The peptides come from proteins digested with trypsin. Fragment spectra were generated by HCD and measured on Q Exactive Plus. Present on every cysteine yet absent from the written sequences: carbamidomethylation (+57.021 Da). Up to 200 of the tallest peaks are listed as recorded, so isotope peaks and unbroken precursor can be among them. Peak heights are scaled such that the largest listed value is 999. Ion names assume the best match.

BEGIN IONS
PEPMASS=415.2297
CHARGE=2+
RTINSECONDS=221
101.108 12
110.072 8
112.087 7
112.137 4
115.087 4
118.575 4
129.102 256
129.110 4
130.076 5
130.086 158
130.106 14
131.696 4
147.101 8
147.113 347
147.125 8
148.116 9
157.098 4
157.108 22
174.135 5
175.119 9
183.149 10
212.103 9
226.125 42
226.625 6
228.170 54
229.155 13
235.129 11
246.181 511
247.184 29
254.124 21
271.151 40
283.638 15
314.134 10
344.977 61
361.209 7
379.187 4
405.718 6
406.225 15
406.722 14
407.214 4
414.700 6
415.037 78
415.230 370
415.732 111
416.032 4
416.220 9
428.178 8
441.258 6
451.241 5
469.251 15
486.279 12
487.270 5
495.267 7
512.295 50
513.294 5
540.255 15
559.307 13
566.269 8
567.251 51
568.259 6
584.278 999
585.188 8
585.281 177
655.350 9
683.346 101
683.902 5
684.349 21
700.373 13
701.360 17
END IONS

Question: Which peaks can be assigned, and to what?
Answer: 147.113 (y1 +K), 246.181 (y2 +V), 361.209 (y3 +D), 559.307 (y5 +PT), 271.151 (b2 +RN), 469.251 (b4 +PT), 235.129 (b4^2), 584.278 (b5 +D), 683.346 (b6 +V), 129.102 (y1-18), 130.086 (y1-17), 228.170 (y2-18), 229.155 (y2-17), 254.124 (b2-17), 451.241 (b4-18), 226.125 (b4-18^2), 566.269 (b5-18), 567.251 (b5-17), 283.638 (b5-18^2), 441.258 (a4), 655.350 (a6), 406.225 (precursor-18^2), 415.230 (precursor^2), 212.103 (internal-NP), 314.134 (internal-PTD), 428.178 (internal-NPTD), 101.108 (imm. K), 112.087 (imm. R-17), 148.116 (y1 13C), 226.625 (b4-18^2 13C), 247.184 (y2 13C), 415.732 (precursor^2 13C), 568.259 (b5-17 13C), 585.281 (b5 13C), 684.349 (b6 13C)

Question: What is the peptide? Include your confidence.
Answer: RNPTDVK
Conf.: 99%

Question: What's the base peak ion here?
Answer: That peak, m/z 584.278, is b5: the first 5 residues (RNPTD), charge 1+.

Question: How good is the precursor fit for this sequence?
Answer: Using the theoretical m/z of 415.2300, one obtains an error of -0.6 ppm.

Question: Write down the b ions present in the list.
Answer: b2, b4, b5 and b6.